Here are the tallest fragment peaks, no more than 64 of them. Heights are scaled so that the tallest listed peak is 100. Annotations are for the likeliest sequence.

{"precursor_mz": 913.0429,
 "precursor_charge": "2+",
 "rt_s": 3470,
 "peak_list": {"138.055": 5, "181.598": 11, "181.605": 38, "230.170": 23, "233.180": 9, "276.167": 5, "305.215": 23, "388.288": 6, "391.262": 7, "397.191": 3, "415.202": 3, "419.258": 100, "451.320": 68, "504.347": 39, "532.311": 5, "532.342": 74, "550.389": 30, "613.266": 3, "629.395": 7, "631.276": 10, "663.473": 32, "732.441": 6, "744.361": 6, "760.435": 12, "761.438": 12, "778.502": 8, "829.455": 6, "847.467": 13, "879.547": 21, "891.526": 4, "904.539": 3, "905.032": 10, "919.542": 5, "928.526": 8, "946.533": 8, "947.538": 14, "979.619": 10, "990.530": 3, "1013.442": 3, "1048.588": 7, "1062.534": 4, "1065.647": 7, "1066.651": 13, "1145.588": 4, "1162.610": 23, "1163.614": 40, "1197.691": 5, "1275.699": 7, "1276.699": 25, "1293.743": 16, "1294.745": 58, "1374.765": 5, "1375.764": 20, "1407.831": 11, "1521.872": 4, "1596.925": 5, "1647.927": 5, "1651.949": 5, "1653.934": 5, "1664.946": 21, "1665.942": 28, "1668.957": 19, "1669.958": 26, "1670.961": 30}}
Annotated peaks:
* 451.32 = y1
* 550.39 = y2
* 663.47 = y3
* 778.50 = y4
* 879.55 = y5
* 1065.65 = y7
* 1293.74 = y9
* 419.26 = b1
* 532.34 = b2
* 629.40 = b3
* 760.44 = b4
* 847.47 = b5
* 946.53 = b6
* 1162.61 = b8
* 1275.70 = b9
* 1374.77 = b10
* 829.46 = b5-H2O
* 928.53 = b6-H2O
* 1145.59 = b8-NH3
* 391.26 = a1
* 504.35 = a2
* 732.44 = a4
* 415.20 = internal PMSV
* 631.28 = internal PMSVTD
* 305.22 = tag ion
Top candidate: [TMTpro]-NLPMSVTDIVK[TMTpro]
Estimated probability: 99%
Monoisotopic mass: 1824.0676 Da
Error: +2.0 ppm
Matched intensity: 51%
Backbone bonds with an ion: 10 of 10
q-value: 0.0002
From protein: DnaJ homolog subfamily B member 4 (Dnajb4, Q9D832)

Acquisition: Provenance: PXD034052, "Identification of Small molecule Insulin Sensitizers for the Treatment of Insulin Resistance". The sample comes from Mus musculus. Sample conditions: multiplex: pooled TMTpro-16plex channels of mixed experimental conditions. The proteins underwent trypsin digestion. Instrument: Orbitrap Eclipse, HCD.